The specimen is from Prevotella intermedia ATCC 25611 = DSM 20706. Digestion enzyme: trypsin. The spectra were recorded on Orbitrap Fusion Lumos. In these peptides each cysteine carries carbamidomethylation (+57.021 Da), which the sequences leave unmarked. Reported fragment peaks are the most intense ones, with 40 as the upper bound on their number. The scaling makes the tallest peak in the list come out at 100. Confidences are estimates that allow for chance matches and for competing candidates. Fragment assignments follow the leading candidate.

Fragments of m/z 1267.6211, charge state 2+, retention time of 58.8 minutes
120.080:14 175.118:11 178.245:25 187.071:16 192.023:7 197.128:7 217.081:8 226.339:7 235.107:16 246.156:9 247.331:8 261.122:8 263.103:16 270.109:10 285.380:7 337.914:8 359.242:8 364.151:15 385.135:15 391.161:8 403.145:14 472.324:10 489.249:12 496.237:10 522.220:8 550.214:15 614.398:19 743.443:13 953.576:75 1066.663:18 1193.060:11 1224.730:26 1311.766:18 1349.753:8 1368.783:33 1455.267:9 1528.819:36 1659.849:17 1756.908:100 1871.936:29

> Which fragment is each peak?
120.080: immonium F
175.118: y1+
187.071: b2+
217.081: int TD
235.107: int DF-CO
246.156: y2+
263.103: int DF
270.109: b3-H2O+
359.242: y3+
364.151: int TDF
385.135: b4-H2O+
403.145: b4+
472.324: y4+
522.220: a5+
550.214: b5+
614.398: y6+
743.443: y7+
953.576: y9+
1066.663: y10+
1224.730: y12+
1311.766: y13+
1368.783: y14+
1528.819: y15+
1659.849: y16+
1756.908: y17+
1871.936: y18+

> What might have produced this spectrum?
GETDFIDPMCGSGTLPIEAALIAR (confidence 99%)

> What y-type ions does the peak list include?
y1, y2, y3, y4, y6, y7, y9, y10, y12, y13, y14, y15, y16, y17 and y18.

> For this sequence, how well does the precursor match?
Referenced to the computed m/z of 1267.6169, the error is +3.3 ppm.